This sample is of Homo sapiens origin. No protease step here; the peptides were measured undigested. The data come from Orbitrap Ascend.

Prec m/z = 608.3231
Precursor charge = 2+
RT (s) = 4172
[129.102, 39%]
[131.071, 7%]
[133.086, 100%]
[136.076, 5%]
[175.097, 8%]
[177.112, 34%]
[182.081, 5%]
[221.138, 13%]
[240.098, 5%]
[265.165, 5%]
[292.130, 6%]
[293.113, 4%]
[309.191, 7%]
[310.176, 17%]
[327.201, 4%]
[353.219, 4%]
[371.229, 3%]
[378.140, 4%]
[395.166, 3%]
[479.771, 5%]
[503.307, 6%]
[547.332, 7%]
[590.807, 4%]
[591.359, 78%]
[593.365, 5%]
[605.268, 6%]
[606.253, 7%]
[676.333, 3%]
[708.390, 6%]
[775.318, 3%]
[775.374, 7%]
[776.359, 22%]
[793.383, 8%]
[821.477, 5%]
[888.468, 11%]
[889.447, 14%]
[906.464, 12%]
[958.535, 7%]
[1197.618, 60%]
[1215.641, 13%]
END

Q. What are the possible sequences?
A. QEHIDLGIKY
Confidence: 99%

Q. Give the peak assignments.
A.
mz,ion
136.076,imm(Y)
182.081,y1
240.098,b2-H2O
310.176,y2
378.140,b3-NH3
395.166,b3
479.771,y8++
593.365,y5
605.268,b5-H2O
606.253,b5-NH3
708.390,y6
775.374,b7-H2O
776.359,b7-NH3
793.383,b7
821.477,y7
889.447,b8-NH3
906.464,b8
958.535,y8
1215.641,precursor

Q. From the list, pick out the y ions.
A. y1, y2, y5, y6, y7 and y8.

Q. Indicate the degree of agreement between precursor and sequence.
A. The calculated m/z comes out at 608.3220, for an error of +1.7 ppm.